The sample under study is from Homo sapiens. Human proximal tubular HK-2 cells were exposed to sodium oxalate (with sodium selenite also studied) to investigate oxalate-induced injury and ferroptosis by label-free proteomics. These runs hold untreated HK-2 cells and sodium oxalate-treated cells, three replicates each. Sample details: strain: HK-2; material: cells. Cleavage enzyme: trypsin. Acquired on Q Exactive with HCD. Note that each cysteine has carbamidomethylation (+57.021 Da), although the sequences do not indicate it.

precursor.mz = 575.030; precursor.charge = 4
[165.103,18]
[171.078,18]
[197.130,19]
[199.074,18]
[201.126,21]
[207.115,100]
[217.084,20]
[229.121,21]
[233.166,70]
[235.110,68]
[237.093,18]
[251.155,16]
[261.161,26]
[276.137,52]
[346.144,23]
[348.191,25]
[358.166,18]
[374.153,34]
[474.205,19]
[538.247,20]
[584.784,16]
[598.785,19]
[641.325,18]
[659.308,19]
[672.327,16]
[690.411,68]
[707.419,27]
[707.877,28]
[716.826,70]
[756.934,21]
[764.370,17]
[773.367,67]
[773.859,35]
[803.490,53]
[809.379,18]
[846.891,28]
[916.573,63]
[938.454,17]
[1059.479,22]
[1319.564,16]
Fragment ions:
  237.093 y2
  374.153 y3
  672.327 y6
  809.379 y7
  538.247 y9(2+)
  659.308 y11(2+)
  716.826 y12(2+)
  773.367 y13(2+)
  846.891 y14(2+)
  217.084 b2
  764.370 y13-18(2+)
  199.074 b2-18
  346.144 b3-18
  474.205 b4-18
  358.166 int LDE
Assignment: ESFQIFLDELHEHGQLHSM
Estimated confidence: confident, 99%
Close rivals: none
Modifications: none; Elemental formula: C102H149N27O32S; Intensity explained: 32%; Cleavages seen: 10 of 18; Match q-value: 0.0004; Protein: Pre-mRNA-processing factor 40 homolog A (PRPF40A, O75400); Position in protein: 612-630; Termini: one end was not made by the enzyme